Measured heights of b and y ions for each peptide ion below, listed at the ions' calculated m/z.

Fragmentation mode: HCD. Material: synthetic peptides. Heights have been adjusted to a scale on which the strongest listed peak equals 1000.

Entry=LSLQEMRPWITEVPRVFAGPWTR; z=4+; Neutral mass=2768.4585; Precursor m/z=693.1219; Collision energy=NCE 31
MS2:
(886.132 1000)[y22+++]  (819.427 880)[y20+++]  (776.741 690)[y19+++]  (857.121 670)[y21+++]  (733.726 280)[y18+++]  (643.362 240)[y11++]
(758.407 210)[y13++]  (201.123 200)[b2+]  (956.515 150)[y16++]  (858.450 140)[b7+]  (593.828 70)[y10++]  (690.046 70)[y17+++]
(814.949 60)[y14++]  (175.119 50)[y1+]  (707.883 50)[y12++]  (907.989 30)[y15++]  (571.295 20)[b9++]  (616.320 20)[y5+]
(687.357 20)[y6+]  (933.494 20)[y8+]  (478.255 10)[b8++]  (638.012 10)[y16+++]  (834.426 10)[y7+]  (1141.582 10)[b9+]

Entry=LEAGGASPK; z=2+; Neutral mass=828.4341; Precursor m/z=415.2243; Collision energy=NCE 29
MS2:
(587.315 1000)[y7+]  (244.166 440)[y2+]  (716.357 350)[y8+]  (243.134 340)[b2+]  (147.113 280)[y1+]  (516.278 190)[y6+]
(331.198 120)[y3+]  (459.256 90)[y5+]

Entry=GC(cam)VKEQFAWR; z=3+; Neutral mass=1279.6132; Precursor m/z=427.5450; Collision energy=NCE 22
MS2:
(532.288 1000)[y8++]  (432.235 330)[y3+]  (482.754 280)[y7++]  (218.059 240)[b2+]  (361.198 190)[y2+]  (579.304 170)[y4+]
(702.324 110)[b6+]  (836.405 100)[y6+]  (290.156 40)[y4++]  (175.119 30)[y1+]  (216.621 30)[y3++]  (317.128 30)[b3+]
(351.666 30)[b6++]  (574.265 30)[b5+]  (707.362 30)[y5+]  (425.200 20)[b7++]  (849.392 20)[b7+]

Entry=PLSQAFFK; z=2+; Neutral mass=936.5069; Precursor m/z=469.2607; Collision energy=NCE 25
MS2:
(727.377 1000)[y6+]  (840.461 360)[y7+]  (211.144 290)[b2+]  (147.113 80)[y1+]  (294.181 70)[y2+]  (512.287 50)[y4+]
(640.345 50)[y5+]  (298.176 40)[b3+]  (441.250 40)[y3+]  (497.272 40)[b5+]  (644.340 40)[b6+]  (426.235 20)[b4+]
(791.409 20)[b7+]

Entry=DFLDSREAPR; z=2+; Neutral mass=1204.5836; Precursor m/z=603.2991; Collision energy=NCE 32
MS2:
(358.196 1000)[y6++]  (545.786 1000)[y9++]  (263.103 170)[b2+]  (343.209 130)[y3+]  (472.251 90)[y4+]  (175.119 80)[y1+]
(272.172 60)[y2+]  (934.427 60)[b8+]  (863.389 50)[b7+]  (415.709 40)[y7++]  (376.187 20)[b3+]  (734.347 20)[b6+]
(1031.479 20)[b9+]  (314.680 10)[y5++]  (830.411 10)[y7+]

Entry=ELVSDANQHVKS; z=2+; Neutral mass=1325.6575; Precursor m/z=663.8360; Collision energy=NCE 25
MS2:
(985.470 1000)[y9+]  (243.134 870)[b2+]  (542.773 610)[y10++]  (234.145 390)[y2+]  (1084.538 350)[y10+]  (342.202 260)[b3+]
(898.438 260)[y8+]  (783.411 250)[y7+]  (493.239 220)[y9++]  (1093.527 190)[b10+]  (712.374 140)[y6+]  (470.272 130)[y4+]
(599.315 130)[y11++]  (333.213 120)[y3+]  (994.459 100)[b9+]  (611.315 90)[b11++]  (429.234 80)[b4+]

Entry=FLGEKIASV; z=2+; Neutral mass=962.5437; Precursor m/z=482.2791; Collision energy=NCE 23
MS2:
(703.398 1000)[y7+]  (261.160 300)[b2+]  (816.483 120)[y8+]  (205.118 90)[y2+]  (759.440 80)[b7+]  (846.472 80)[b8+]
(118.086 50)[y1+]  (517.334 40)[y5+]  (408.745 30)[y8++]  (646.377 30)[y6+]  (318.181 20)[b3+]  (688.403 20)[b6+]
(276.155 10)[y3+]  (423.740 10)[b8++]  (447.224 10)[b4+]

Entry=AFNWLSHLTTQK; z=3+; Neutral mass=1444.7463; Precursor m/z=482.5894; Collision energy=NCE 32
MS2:
(814.442 1000)[y7+]  (927.526 620)[y8+]  (614.328 600)[y10++]  (219.113 420)[b2+]  (557.306 410)[y9++]  (477.267 400)[y4+]
(147.113 380)[y1+]  (590.351 340)[y5+]  (407.725 330)[y7++]  (464.267 280)[y8++]  (727.410 230)[y6+]  (364.208 180)[y6++]
(376.219 160)[y3+]  (687.862 120)[y11++]  (333.156 90)[b3+]  (275.171 70)[y2+]  (650.328 40)[b11++]  (1113.605 40)[y9+]